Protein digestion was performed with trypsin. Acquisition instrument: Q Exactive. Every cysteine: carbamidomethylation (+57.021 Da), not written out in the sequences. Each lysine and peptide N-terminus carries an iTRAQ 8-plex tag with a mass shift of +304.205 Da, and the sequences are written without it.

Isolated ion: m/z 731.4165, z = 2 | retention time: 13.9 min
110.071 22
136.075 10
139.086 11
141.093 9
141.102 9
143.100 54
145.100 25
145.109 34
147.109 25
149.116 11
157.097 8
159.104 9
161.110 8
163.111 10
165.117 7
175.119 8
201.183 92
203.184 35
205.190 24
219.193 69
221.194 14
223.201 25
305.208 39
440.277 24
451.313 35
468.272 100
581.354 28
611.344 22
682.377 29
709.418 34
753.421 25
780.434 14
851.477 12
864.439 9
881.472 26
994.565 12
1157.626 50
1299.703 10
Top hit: YIQAACK
Confidence in the match: near certain
Other possibilities: none
Mods: only the fixed ones | Molecular formula: C51[13C]14H108N16[15N]2O17S | Error: -5.9 ppm | Cleavages seen: 6 of 6 | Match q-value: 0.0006 | Observed mass: 1460.818 Da | Order not fixed by the main ion series: none
Fragment ions: 468.272 is b1; 305.208 is intact tag; 451.313 is y1; 709.418 is b3; 682.377 is y3; 581.354 is b2; 881.472 is y5; 753.421 is y4; 440.277 is a1; 611.344 is y2; 780.434 is b4; 994.565 is y6; 851.477 is b5; 136.075 is Y immonium; 864.439 is y5-17